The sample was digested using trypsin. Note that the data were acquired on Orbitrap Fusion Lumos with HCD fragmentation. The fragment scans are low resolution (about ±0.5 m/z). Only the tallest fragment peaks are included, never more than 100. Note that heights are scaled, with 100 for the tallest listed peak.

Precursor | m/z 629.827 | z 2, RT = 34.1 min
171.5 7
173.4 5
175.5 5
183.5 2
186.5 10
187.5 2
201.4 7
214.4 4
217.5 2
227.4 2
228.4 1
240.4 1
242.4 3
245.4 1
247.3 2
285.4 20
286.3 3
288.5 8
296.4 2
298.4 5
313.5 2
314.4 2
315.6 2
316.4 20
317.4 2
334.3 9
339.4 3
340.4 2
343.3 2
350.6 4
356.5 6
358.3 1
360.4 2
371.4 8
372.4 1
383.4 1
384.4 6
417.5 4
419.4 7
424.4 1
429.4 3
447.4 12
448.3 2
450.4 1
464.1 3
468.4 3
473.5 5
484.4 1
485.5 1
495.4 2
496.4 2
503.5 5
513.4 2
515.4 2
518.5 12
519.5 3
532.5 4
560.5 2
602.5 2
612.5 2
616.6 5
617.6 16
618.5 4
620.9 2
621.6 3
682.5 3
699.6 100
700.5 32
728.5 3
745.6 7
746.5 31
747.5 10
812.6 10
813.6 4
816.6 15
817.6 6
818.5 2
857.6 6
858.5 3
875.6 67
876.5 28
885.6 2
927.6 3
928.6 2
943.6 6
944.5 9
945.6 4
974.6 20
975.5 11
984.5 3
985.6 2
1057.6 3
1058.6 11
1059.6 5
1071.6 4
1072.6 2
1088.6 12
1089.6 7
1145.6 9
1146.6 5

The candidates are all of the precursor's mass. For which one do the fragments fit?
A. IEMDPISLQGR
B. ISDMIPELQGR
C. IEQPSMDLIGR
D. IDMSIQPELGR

B
Series b and y, matched ions: 7 for A, 14 for B, 4 for C and 11 for D.

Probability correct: 0.99
Ions assigned: b2 at 201.4, b3-H2O at 298.4, b3 at 316.4, y3-NH3 at 343.3, y3 at 360.4, a4 at 419.4, b4-H2O at 429.4, b4 at 447.4, b4 iso1 at 448.3, y4 at 473.5, a5 at 532.5, y5 at 602.5, y6-NH3 at 682.5, y6 at 699.6, y6 iso1 at 700.5, y7 at 812.6, y7 iso1 at 813.6, y8 at 943.6, y9 at 1058.6, y9 iso1 at 1059.6, y10 at 1145.6, y10 iso1 at 1146.6